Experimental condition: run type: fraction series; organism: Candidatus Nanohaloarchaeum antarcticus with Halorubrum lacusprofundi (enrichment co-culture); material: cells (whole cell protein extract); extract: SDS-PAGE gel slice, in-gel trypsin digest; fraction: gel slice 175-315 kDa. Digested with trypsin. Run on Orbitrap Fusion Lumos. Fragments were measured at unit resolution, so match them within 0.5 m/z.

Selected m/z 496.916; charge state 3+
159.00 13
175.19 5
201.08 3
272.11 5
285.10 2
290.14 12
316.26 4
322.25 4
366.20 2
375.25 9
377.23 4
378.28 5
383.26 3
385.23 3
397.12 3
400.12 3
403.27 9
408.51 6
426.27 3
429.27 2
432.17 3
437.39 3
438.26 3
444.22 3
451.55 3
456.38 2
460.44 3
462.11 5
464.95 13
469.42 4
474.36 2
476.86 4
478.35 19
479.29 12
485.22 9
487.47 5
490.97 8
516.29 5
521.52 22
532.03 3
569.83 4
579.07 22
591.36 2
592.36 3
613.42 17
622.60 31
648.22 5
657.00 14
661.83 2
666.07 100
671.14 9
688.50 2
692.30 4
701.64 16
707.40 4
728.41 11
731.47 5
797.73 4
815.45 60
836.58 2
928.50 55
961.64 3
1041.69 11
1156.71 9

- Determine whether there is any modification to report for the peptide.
  No.

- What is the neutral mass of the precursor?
  1487.726 Da, found by subtracting 1.00728 from the m/z and multiplying the difference by 3.

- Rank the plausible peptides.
  SASSDILSDKYFR - very high, 99%

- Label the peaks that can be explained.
  175.19 -> y1, 322.25 -> y2, 485.22 -> y3, 613.42 -> y4, 728.41 -> y5, 815.45 -> y6, 408.51 -> y6++, 928.50 -> y7, 464.95 -> y7++, 1041.69 -> y8, 521.52 -> y8++, 1156.71 -> y9, 579.07 -> y9++, 622.60 -> y10++, 666.07 -> y11++, 701.64 -> y12++, 159.00 -> b2, 657.00 -> y11-H2O++